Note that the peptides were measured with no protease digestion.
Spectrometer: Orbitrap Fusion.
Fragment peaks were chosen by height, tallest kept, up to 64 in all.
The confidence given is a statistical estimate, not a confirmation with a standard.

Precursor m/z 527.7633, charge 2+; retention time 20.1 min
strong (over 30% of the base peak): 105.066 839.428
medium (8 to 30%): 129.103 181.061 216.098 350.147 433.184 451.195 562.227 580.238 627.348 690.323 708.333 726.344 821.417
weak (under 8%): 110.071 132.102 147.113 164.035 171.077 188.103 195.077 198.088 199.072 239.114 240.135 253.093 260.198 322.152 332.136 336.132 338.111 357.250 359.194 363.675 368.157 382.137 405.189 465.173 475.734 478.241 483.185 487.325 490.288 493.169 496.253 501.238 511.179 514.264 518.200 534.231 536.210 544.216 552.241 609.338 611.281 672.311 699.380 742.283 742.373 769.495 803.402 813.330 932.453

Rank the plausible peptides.
* SQPDHTEKL | 99%

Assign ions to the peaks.
ion	m/z
imm. H	110.071
y1	132.102
a2	188.103
b2-H2O	198.088
b2-NH3	199.072
b2	216.098
int. HT	239.114
int. DH	253.093
y2	260.198
int. PDH	350.147
int. TEK	359.194
int. HTE	368.157
int. PDHT	451.195
y8-NH3^2+	475.734
int. DHTE	483.185
y4	490.288
int. HTEK	496.253
int. PDHTE	580.238
y5-H2O	609.338
y5	627.348
int. PDHTEK	708.333
y6	742.373
y7-H2O	821.417
y7	839.428

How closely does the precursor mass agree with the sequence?
Error +2.8 ppm vs. calculated m/z 527.7618.

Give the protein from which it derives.
Methionine synthase (MTR, Q99707), residues 1179 to 1187.

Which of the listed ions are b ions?
b2.